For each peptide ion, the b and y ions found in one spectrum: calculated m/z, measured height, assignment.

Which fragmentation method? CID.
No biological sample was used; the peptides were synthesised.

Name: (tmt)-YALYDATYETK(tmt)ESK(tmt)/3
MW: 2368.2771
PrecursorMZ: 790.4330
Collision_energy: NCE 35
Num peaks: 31
376.28 34 y1
393.23 13 b1
463.31 6 y2
464.27 18 b2
475.31 6 y4(2+)
525.83 32 y5(2+)
577.35 22 b3
590.35 8 y6(2+)
592.35 2 y3
671.88 11 y7(2+)
722.41 9 y8(2+)
740.42 19 b4
757.93 100 y9(2+)
815.44 16 y10(2+)
855.45 49 b5
889.47 4 b11(2+)
896.97 32 y11(2+)
926.48 8 b6
949.61 9 y4
953.51 28 y12(2+)
989.03 28 y13(2+)
997.51 25 b13(2+)
1027.53 13 b7
1050.66 13 y5
1179.70 6 y6
1190.59 4 b8
1319.64 7 b9
1342.76 4 y7
1420.68 2 b10
1443.81 1 y8
1629.87 2 y10

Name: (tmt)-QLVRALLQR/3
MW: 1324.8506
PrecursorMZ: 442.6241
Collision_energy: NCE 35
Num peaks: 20
175.12 27 y1
208.63 2 y3(2+)
303.18 10 y2
358.23 26 b1
363.74 55 b4(2+)
378.75 5 y6(2+)
399.26 20 b5(2+)
416.26 37 y3
428.28 17 y7(2+)
455.81 34 b6(2+)
471.31 50 b2
484.82 17 y8(2+)
512.35 100 b7(2+)
529.35 28 y4
570.38 23 b3
576.38 91 b8(2+)
600.38 63 y5
726.48 4 b4
910.60 1 b6
1023.69 3 b7

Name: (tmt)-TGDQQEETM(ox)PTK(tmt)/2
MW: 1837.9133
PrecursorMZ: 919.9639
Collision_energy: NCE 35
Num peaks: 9
376.28 1 y1
503.27 10 b3
574.38 4 y3
822.46 1 y5
888.43 100 b6
1017.47 2 b7
1118.52 1 b8
1265.55 1 b9
1336.66 3 y9

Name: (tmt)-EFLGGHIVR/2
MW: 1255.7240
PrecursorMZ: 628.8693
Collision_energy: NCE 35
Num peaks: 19
274.19 2 y2
359.21 27 b1
376.23 2 y7(2+)
387.27 3 y3
435.74 100 b6(2+)
492.28 27 b7(2+)
506.28 24 b2
524.33 5 y4
541.81 18 b8(2+)
581.35 6 y5
619.37 35 b3
638.37 21 y6
676.39 10 b4
733.41 34 b5
751.46 23 y7
870.47 27 b6
898.53 47 y8
983.55 20 b7
1082.62 32 b8

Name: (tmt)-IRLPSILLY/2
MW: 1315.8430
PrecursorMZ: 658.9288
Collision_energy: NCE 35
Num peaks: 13
295.17 4 y2
398.77 5 b5(2+)
455.31 17 b6(2+)
499.36 2 b2
511.85 86 b7(2+)
568.39 100 b8(2+)
612.44 2 b3
705.42 1 y6
796.52 2 b5
909.61 13 b6
974.60 2 y8
1022.69 25 b7
1135.78 3 b8

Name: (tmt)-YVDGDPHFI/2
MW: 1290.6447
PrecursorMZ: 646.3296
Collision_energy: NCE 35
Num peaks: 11
343.17 2 y6(2+)
416.23 1 y3
507.25 14 b7(2+)
513.28 63 y4
580.78 16 b8(2+)
607.33 6 b3
628.31 3 y5
685.33 2 y6
779.38 100 b5
876.43 1 b6
1013.49 1 b7

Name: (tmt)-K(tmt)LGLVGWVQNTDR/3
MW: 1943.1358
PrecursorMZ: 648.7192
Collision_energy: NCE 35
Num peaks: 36
290.15 2 y2
294.22 10 b1(2+)
350.76 11 b2(2+)
379.27 58 b3(2+)
391.19 2 y3
435.81 86 b4(2+)
459.73 1 y7(2+)
485.35 67 b5(2+)
488.24 3 y8(2+)
505.24 9 y4
513.86 46 b6(2+)
537.77 2 y9(2+)
587.43 6 b1
594.31 5 y10(2+)
606.90 41 b7(2+)
622.82 2 y11(2+)
633.30 21 y5
656.43 31 b8(2+)
700.51 2 b2
720.46 30 b9(2+)
732.36 26 y6
757.53 5 b3
777.48 17 b10(2+)
828.01 6 b11(2+)
870.62 11 b4
885.52 100 b12(2+)
918.44 13 y7
969.69 8 b5
975.46 53 y8
1026.71 8 b6
1074.53 17 y9
1187.62 3 y10
1212.79 4 b7
1244.64 6 y11
1311.86 3 b8
1357.72 4 y12

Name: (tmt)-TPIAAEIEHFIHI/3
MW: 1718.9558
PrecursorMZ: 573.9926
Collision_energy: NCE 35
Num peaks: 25
269.16 9 y2
331.22 3 b1
333.69 6 y5(2+)
382.24 3 y3
398.21 4 y6(2+)
454.75 6 y7(2+)
519.27 4 y8(2+)
529.31 10 y4
541.35 20 b3
554.79 3 y9(2+)
590.31 2 y10(2+)
596.33 20 b9(2+)
612.39 18 b4
666.37 13 y5
669.87 52 b10(2+)
683.43 13 b5
695.38 3 y12(2+)
726.41 100 b11(2+)
795.41 34 y6
812.47 26 b6
908.50 6 y7
925.56 4 b7
1037.54 2 y8
1054.60 6 b8
1108.58 1 y9